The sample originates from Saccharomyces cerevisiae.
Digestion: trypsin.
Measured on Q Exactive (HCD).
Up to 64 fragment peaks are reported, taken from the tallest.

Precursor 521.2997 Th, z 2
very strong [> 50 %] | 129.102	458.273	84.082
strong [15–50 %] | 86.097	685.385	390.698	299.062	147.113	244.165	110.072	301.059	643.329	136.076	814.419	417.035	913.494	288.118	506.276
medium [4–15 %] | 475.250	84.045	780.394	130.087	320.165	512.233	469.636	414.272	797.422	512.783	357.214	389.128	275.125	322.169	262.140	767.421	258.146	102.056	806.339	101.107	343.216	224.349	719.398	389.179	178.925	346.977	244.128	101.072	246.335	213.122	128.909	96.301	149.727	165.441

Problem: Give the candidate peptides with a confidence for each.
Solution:
1. KVEPIAEQK (confidence 99%)

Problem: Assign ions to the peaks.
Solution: 84.045 -> imm. E-H2O, 84.082 -> imm. K-NH3, 86.097 -> imm. L/I, 101.072 -> imm. Q, 101.107 -> a1, 102.056 -> imm. E, 129.102 -> y1-H2O, 130.087 -> y1-NH3, 147.113 -> y1, 258.146 -> y2-NH3, 357.214 -> b3, 475.250 -> y4, 512.783 -> prec-NH3 2+, 685.385 -> y6, 767.421 -> b7, 814.419 -> y7, 913.494 -> y8

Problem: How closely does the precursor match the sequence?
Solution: Error in ppm: -1.7 (calculated m/z 521.3006).

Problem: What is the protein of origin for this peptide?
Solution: Pre-mRNA-processing protein PRP40 (PRP40, P33203), residues 75 to 83.